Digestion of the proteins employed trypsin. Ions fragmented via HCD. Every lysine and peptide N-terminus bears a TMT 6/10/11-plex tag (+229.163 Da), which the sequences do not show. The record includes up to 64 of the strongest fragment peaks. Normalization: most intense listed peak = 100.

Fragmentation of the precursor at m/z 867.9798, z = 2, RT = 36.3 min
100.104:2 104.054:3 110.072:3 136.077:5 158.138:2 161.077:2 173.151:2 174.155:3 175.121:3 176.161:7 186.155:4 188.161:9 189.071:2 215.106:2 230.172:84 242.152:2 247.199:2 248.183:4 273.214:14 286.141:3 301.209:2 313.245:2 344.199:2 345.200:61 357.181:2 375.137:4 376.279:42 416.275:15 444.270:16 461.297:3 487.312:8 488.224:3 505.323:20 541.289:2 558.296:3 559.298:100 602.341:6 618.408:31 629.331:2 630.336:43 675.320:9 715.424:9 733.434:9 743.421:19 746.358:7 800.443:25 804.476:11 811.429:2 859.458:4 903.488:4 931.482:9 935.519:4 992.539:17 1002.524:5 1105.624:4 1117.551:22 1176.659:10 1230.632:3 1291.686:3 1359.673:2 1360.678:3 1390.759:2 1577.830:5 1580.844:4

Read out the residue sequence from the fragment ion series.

Precursor m/z 867.9798, charge 2+, neutral mass 1733.945 Da.

y fragments, read from the C-terminus, starting with one water and one proton (19.018):
y1 376.279: +357.261 = K(+229.16)
y2 505.323: +129.044 = E
y3 618.408: +113.085 = L/I
y4 733.434: +115.026 = D
y5 804.476: +71.042 = A
y6 935.519: +131.043 = M
y7 992.539: +57.020 = G
y8 1105.624: +113.085 = L/I
y9 1176.659: +71.035 = A
y10 1291.686: +115.027 = D
y11 1390.759: +99.073 = V
Step from the last y ion to MH+: 344.19 = D with the terminal +229.16

Stepping through the b ions from the N-terminus, beginning from a proton (1.007):
b1 345.200: +344.193 = D with the terminal +229.16
b2 444.270: +99.070 = V
b3 559.298: +115.028 = D
b4 630.336: +71.038 = A
b5 743.421: +113.085 = L/I
b6 800.443: +57.022 = G
b7 931.482: +131.039 = M
b8 1002.524: +71.042 = A
b9 1117.551: +115.027 = D
b10 1230.632: +113.081 = L/I
b11 1359.673: +129.041 = E
Whole peptide (MH+, less water) minus the last b ion: 357.27 = K(+229.16)

Matched peptide: DVDALGMADIEK. Calculated mass: 1733.928 Da. The mass differences alone cannot distinguish L from I.

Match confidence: 99%
Identified fragments: immonium M = 104.054, int(GM-28) = 161.077, int(GM) = 189.071, int(VD) = 215.106, tag ion = 230.172, int(ALG) = 242.152, int(VDA) = 286.141, b1 = 345.200, int(DALG) = 357.181, int(GMAD) = 375.137, y1 = 376.279, a2 = 416.275, b2 = 444.270, y2-18 = 487.312, y2 = 505.323, b3-18 = 541.289, b3 = 559.298, a4 = 602.341, y3 = 618.408, b4 = 630.336, y4-18 = 715.424, y4 = 733.434, b5 = 743.421, b6 = 800.443, y5 = 804.476, parent-17(2+) = 859.458, a7 = 903.488, b7 = 931.482, y6 = 935.519, y7 = 992.539, b8 = 1002.524, y8 = 1105.624, b9 = 1117.551, y9 = 1176.659, b10 = 1230.632, y10 = 1291.686, b11 = 1359.673, b11 M+1 = 1360.678, y11 = 1390.759